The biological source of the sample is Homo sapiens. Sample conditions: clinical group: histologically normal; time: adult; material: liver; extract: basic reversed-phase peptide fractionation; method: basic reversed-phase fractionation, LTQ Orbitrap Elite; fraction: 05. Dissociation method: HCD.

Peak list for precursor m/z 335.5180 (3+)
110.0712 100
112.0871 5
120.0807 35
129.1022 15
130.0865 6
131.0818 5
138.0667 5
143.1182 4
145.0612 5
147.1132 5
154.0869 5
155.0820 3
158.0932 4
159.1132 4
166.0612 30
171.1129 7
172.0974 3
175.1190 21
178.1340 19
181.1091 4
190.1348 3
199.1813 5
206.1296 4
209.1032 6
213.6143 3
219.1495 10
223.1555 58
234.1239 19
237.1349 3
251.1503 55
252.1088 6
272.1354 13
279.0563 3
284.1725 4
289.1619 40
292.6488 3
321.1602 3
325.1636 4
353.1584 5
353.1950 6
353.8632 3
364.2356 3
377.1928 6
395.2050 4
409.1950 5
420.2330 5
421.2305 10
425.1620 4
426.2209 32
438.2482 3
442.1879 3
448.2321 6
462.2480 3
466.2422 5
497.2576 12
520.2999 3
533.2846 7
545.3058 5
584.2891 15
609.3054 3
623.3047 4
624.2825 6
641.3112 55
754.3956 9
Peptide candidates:
- LHIGSAHNR [99%]
Mods: none
Monoisotopic mass: 1003.5312 Da
Explained intensity: 65%
From protein: PDZ and LIM domain protein 1 (PDLIM1, O00151)
Species: Homo sapiens
Precursor neutral mass: 1003.532 Da
Order not fixed by the main ion series: L1-H2
Marked peaks:
imm. H: 110.0712
a2: 223.1555
b2: 251.1503
y6: 641.3112
y2: 289.1619
y3: 426.2209
y1: 175.1190
y5: 584.2891
y2-NH3: 272.1354
y4: 497.2576
y7: 754.3956
int. IG: 171.1129
y6-NH3: 624.2825
int. HN: 252.1088
int. AH: 209.1032
int. GS: 145.0612
y3-NH3: 409.1950
int. GSAH: 353.1584
imm. R-NH3: 112.0871
int. HIGS: 395.2050
int. AH-CO: 181.1091
y1-NH3: 158.0932
y6-H2O: 623.3047
int. IG-CO: 143.1182
b3: 364.2356
y3++: 213.6143
y6++: 321.1602
y5++: 292.6488